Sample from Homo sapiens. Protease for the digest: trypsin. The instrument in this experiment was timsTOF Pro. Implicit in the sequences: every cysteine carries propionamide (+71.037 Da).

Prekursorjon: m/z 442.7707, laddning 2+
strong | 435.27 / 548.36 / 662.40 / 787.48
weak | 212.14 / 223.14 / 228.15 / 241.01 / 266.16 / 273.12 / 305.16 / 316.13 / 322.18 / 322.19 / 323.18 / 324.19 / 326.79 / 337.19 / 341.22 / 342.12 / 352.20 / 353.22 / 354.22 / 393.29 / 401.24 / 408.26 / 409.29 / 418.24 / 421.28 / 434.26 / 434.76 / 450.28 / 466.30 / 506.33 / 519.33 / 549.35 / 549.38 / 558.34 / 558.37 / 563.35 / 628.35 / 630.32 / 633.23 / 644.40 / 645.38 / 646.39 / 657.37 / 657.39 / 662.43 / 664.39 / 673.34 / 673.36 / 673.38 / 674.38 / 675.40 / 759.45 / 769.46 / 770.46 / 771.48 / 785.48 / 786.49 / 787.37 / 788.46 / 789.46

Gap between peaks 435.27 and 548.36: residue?
The observed gap, 113.09, agrees with the residue mass of leucine or isoleucine (L/I), 113.08.

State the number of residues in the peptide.
Length: 8 residues.

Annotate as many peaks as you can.
ion	m/z
y7	787.48
y4	548.36
y3	435.27
b4	337.19
b5	450.28
y7-17	770.46
y2-17	305.16
y3-17	418.24
b6	563.35
y2	322.18
internal PAALL	466.30
prec-17(2+)	434.26

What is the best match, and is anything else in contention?
PPAALLFR
Confidence in the match: 90%